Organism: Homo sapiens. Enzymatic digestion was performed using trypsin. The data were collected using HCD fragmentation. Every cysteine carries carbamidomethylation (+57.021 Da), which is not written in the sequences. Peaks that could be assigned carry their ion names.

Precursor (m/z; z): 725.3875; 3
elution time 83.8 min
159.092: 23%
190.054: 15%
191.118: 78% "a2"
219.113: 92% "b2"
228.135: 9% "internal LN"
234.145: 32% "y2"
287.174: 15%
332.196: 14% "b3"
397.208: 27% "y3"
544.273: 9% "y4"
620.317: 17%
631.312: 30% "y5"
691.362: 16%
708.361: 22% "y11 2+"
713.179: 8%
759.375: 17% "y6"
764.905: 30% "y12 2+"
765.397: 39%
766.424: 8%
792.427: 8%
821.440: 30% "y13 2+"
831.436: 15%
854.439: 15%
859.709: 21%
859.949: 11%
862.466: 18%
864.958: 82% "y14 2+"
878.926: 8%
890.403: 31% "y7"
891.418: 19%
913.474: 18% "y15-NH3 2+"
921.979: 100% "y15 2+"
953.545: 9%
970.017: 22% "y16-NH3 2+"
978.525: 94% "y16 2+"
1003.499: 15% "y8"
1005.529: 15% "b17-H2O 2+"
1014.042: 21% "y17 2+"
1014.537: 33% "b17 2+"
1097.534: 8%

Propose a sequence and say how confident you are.
FALNSLLQRQLMQSFYSK, 99%

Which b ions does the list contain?
b2, b3 and b17.

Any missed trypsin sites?
Cleavage was missed after R9, for a total of 1.

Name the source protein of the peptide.
Homeobox protein cut-like 1 (CUX1, P39880), residues 478 to 495.

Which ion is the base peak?
The peak at m/z 921.979 is the ion y15 2+, which here means the last 15 residues (NSLLQRQLMQSFYSK), charge 2+.